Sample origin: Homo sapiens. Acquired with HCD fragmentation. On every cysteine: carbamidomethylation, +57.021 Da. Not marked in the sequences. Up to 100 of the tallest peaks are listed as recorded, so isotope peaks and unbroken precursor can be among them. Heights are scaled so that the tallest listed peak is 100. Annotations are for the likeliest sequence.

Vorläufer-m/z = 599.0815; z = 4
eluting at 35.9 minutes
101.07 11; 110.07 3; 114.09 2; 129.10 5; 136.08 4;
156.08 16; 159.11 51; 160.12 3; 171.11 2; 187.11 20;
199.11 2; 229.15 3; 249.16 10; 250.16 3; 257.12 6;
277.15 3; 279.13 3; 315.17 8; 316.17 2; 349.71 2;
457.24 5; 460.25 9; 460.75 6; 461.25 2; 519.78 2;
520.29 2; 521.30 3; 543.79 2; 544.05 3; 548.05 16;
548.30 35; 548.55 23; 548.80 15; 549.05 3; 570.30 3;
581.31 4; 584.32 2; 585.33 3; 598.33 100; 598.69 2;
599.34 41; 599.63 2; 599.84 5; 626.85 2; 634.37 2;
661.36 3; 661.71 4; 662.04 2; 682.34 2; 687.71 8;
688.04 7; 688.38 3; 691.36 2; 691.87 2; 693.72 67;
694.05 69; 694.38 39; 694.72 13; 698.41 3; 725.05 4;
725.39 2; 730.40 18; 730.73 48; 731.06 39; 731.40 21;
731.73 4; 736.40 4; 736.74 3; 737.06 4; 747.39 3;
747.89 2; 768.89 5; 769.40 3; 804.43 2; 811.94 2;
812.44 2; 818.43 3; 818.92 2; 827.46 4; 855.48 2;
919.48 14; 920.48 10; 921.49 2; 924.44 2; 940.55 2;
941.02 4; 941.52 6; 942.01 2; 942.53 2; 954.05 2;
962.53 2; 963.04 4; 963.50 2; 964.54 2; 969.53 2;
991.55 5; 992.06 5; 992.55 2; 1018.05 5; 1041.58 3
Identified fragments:
y1: 156.08
y2: 257.12
y4: 457.24
y5: 585.33
y6: 698.41
y6++: 349.71
y7: 827.46
y8: 940.55
y9: 1041.58
y9++: 521.30
y16++: 941.02
y17++: 991.55
y17+++: 661.36
y18+++: 693.72
y19+++: 736.40
b2: 187.11
b3: 315.17
a2: 159.11
Imm-Q: 101.07
Imm-H: 110.07
a2 isotope: 160.12
y18+++ isotope: 694.05
y18+++ 2nd isotope: 694.38
y18+++ 3rd isotope: 694.72
y19+++ isotope: 736.74
y16++ isotope: 941.52
y16++ 2nd isotope: 942.01
Ranked matches: {"SVQPTSEERIPKTIEIKSITH": 0.99}
PTMs: none
Precursor error: +0.3 ppm
Matched intensity: 39%
From protein: Septin-9 (SEPTIN9, Q9UHD8)
Species: Homo sapiens
Residues whose order the peaks leave open: S1-V2, S6-K12, S18-I19